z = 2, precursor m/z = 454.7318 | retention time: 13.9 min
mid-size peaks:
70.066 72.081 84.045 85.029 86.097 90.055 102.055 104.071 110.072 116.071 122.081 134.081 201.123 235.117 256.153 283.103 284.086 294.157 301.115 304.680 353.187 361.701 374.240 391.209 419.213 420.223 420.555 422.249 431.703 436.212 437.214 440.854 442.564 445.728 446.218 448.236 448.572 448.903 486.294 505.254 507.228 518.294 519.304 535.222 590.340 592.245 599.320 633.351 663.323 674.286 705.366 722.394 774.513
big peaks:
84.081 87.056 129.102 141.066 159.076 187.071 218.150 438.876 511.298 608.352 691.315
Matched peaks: 90.055 -> y1, 218.150 -> y2, 374.240 -> y4, 511.298 -> y5, 256.153 -> y5^2+, 608.352 -> y6, 304.680 -> y6^2+, 722.394 -> y7, 361.701 -> y7^2+, 187.071 -> b2, 301.115 -> b3, 535.222 -> b5, 592.245 -> b6, 691.315 -> b7, 201.123 -> y2-NH3, 705.366 -> y7-NH3, 353.187 -> y7-NH3^2+, 283.103 -> b3-H2O, 284.086 -> b3-NH3, 674.286 -> b7-NH3, 159.076 -> a2, 507.228 -> a5, 663.323 -> a7, 445.728 -> p-H2O^2+, 446.218 -> p-NH3^2+, 235.117 -> internal PH, 294.157 -> internal HGV, 391.209 -> internal PHGV, 422.249 -> internal HGVK, 519.304 -> internal PHGVK, 70.066 -> imm P, 72.081 -> imm V, 84.045 -> imm E-H2O, 84.081 -> imm K-NH3, 87.056 -> imm N, 102.055 -> imm E, 110.072 -> imm H
Proposed sequence: GENPHGVKA (confidence 0.99)
Matched intensity: 60%

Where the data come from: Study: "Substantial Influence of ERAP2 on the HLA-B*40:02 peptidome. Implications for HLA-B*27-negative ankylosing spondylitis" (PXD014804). The origin of the sample is Homo sapiens. Sample conditions: strain: HMy2.C1R transfected with HLA-B*40:02; material: B lymphoblastoid cells; extract: HLA class I-bound peptides (W6/32 immunoaffinity, acid elution). These are peptides measured without any protease digest. MS/MS on Q Exactive, fragmentation by HCD.